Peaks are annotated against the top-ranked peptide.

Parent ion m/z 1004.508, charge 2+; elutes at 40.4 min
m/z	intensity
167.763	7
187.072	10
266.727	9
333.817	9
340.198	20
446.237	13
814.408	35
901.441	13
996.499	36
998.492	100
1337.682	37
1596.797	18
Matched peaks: y4 (446.24); y8 (814.41); y9 (901.44); y10 (998.49); y13 (1337.68); b2 (187.07); internal PNK (340.20)
Peptide matches: {"DALLGSNPNKPSPPSSPSSR": "90%"}
PTMs: none
Monoisotopic mass: 2007.0021 Da
Explained intensity: 74%
Source protein: Myomesin-1 (Myom1, Q62234)
Position in protein: 852-871
Measured neutral mass: 2007.001 Da
Order not fixed by the main ion series: D1-A2, L3-N7, P8-K10, P13-S16, P17-R20

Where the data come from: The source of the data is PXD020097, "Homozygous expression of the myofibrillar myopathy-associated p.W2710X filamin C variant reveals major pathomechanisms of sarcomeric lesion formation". The sample was prepared from Mus musculus. Experimental condition: material: soleus muscle fiber sarcoplasm, laser-microdissected; extract: tryptic digest. Proteins were digested with trypsin. Recorded on Q Exactive.